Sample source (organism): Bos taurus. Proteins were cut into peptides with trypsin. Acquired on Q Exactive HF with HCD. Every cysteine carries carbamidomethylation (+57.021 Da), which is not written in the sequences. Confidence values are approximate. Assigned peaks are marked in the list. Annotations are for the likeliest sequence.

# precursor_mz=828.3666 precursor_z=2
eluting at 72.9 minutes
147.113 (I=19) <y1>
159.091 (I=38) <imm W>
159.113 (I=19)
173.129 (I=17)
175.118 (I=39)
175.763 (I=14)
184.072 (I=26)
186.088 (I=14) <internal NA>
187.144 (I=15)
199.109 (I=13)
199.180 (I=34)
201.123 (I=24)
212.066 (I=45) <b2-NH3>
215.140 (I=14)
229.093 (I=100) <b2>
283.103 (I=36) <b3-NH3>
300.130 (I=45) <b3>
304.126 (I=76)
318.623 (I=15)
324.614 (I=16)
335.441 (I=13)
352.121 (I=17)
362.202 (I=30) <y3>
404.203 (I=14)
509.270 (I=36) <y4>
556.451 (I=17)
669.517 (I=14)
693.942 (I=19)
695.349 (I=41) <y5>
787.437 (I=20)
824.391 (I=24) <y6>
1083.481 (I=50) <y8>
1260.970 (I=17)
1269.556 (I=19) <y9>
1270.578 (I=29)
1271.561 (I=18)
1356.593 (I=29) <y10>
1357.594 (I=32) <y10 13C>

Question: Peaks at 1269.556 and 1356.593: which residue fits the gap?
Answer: Observed 87.037, residue mass 87.032, matched to serine (S).

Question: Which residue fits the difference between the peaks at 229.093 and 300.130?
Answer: The match is alanine (A): gap 71.037, residue mass 71.037.

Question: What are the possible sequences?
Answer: NNASWCVEWFNTK (99%)

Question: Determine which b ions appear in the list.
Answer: b2 and b3.

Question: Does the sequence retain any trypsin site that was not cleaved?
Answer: Missed cleavages: none.

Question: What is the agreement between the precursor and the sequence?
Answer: The calculated m/z comes out at 828.3672, for an error of -0.7 ppm.

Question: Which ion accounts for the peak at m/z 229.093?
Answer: m/z 229.093 is identified as b2, representing the first 2 residues (NN), charge 1+.